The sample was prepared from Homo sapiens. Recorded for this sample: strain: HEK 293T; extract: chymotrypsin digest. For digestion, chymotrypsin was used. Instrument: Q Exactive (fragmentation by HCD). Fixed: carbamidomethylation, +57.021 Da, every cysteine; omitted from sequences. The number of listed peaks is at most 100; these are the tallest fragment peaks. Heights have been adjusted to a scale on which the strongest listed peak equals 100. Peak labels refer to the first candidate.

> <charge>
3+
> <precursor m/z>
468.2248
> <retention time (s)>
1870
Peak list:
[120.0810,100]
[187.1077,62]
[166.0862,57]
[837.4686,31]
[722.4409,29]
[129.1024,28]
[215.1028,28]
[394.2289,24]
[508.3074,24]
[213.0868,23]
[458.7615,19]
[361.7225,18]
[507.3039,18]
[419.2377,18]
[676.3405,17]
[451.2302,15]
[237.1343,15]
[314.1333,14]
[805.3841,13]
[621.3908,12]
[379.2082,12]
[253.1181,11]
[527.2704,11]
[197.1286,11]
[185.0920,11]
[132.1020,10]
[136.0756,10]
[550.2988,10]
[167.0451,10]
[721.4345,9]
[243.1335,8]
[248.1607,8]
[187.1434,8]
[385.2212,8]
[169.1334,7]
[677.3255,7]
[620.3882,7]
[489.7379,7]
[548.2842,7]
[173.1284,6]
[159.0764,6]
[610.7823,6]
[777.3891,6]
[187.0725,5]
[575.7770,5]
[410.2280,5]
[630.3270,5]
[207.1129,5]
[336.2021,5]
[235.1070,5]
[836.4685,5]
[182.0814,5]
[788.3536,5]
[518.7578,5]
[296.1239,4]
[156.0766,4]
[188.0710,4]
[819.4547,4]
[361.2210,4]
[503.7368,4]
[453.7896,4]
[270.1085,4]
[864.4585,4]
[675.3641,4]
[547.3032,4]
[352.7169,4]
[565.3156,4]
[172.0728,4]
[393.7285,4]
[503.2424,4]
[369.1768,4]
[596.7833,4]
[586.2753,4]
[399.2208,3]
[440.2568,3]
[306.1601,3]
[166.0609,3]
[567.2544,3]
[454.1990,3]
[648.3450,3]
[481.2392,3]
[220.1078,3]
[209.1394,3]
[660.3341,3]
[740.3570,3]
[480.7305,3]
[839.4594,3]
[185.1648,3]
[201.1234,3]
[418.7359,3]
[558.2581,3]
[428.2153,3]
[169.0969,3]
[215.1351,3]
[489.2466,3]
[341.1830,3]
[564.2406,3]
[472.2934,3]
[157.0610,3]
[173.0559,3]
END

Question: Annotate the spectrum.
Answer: y1 166.0862; y2 253.1181; b2 215.1028; b4 451.2302; b5 550.2988; b8 864.4585; b10^2 518.7578; b11^2 575.7770; y2-H2O 235.1070; y11-NH3^2 586.2753; b9-H2O^2 481.2392; b12-NH3^2 610.7823; a2 187.1077; a8 836.4685; internal-VVH 336.2021; immonium F 120.0810

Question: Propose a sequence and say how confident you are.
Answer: DVVHVKDAN(deam)GNSF
ID confidence: high

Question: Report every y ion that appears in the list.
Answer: y1 and y2.